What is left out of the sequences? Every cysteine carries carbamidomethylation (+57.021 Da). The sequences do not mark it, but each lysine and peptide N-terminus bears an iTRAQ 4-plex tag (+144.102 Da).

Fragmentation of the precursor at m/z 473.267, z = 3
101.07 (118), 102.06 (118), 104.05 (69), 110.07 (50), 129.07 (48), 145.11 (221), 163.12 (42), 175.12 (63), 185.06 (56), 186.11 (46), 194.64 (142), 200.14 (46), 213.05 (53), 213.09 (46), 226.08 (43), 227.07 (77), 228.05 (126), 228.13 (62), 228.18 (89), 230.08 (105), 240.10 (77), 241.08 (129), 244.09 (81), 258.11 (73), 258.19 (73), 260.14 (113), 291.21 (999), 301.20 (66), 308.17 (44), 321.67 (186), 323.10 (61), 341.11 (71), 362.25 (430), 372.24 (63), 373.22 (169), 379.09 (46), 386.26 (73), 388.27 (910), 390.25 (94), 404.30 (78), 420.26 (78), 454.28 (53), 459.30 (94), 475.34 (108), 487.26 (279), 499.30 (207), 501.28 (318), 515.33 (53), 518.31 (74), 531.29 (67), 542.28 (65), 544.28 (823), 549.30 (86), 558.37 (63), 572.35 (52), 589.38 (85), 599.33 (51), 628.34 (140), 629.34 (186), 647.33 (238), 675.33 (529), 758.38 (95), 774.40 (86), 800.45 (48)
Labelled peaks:
101.07,imm. Q
102.06,imm. E
145.11,tag ion
260.14,b1
291.21,y1
362.25,y2
373.22,b2
475.34,y3
501.28,b3
572.35,y4-NH3
589.38,y4
629.34,b4
758.38,b5
Shortlist:
1) DLQQEANLAK - confident
Modifications: only the fixed ones
Chemical formula: C55[13C]6H104N16[15N]2O20
Calculated mass: 1416.7816 Da
Share of listed intensity explained: 32%
Cleavages seen: 9 of 9
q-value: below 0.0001
Protein's organism: Mus musculus
Neutral mass: 1416.779 Da
Order taken from the database: none

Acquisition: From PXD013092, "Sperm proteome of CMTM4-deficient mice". Sample: Mus musculus. The proteins underwent trypsin digestion. For these measurements the instrument was Q Exactive.